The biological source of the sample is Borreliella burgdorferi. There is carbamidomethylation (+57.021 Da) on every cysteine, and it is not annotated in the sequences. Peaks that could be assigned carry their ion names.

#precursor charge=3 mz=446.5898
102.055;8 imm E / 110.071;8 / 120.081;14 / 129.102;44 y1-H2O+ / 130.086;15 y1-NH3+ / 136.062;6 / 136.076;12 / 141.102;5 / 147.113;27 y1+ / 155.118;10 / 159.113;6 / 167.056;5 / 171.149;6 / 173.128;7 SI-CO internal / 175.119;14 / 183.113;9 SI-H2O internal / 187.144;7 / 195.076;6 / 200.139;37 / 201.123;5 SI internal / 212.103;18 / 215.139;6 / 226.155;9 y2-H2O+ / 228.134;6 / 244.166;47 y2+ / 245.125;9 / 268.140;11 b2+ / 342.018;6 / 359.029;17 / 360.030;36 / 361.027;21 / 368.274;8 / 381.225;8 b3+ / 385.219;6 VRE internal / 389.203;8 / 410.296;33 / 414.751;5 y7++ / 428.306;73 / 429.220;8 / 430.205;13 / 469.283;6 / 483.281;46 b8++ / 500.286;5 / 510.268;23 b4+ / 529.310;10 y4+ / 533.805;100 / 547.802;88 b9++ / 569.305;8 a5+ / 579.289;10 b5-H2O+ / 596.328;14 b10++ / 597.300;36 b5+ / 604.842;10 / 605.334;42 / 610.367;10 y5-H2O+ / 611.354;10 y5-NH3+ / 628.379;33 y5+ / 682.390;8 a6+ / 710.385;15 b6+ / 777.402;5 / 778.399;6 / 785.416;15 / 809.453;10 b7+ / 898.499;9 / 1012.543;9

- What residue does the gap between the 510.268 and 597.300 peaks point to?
  Observed 87.032, residue mass 87.032, matched to serine (S).

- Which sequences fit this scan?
  (pyro)-ERIESIVREPK
Certainty: 99%

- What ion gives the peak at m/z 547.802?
  At m/z 547.802 the ion is b9++, which denotes the first 9 residues (ERIESIVRE), charge 2+.